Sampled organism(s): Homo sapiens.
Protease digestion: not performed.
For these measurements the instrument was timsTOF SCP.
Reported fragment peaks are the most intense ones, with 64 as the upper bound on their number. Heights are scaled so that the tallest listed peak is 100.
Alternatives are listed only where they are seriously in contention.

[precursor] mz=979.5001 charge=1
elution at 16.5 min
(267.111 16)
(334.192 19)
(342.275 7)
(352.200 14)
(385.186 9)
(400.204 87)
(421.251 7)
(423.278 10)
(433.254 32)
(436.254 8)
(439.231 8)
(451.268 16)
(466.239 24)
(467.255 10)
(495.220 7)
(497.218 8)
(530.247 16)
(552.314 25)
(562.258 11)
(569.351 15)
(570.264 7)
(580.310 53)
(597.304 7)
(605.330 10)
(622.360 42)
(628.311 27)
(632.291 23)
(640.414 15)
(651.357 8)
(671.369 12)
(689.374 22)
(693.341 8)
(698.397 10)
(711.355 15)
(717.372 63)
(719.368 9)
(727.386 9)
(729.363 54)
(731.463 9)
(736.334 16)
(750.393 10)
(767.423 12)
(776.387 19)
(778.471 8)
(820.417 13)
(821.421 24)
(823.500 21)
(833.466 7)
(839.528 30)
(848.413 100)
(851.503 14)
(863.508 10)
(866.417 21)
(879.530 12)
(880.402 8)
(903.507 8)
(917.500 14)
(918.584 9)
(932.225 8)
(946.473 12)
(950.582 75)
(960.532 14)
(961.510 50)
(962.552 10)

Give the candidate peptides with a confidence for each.
IHTVEHMI
Assignment confidence: 0.99

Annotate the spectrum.
267.111 -> int EH, 352.200 -> b3, 400.204 -> y3, 423.278 -> a4, 433.254 -> b4-H2O, 451.268 -> b4, 497.218 -> int VEHM, 552.314 -> a5, 580.310 -> b5, 628.311 -> y5, 689.374 -> a6, 711.355 -> y6-H2O, 717.372 -> b6, 729.363 -> y6, 820.417 -> a7, 848.413 -> b7, 866.417 -> y7

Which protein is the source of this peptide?
RNA-binding protein 47 (RBM47, A0AV96), residues 470 to 477.

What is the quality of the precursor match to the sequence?
A theoretical m/z of 979.5030 puts the error at -2.9 ppm.

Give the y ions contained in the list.
y3, y5, y6 and y7.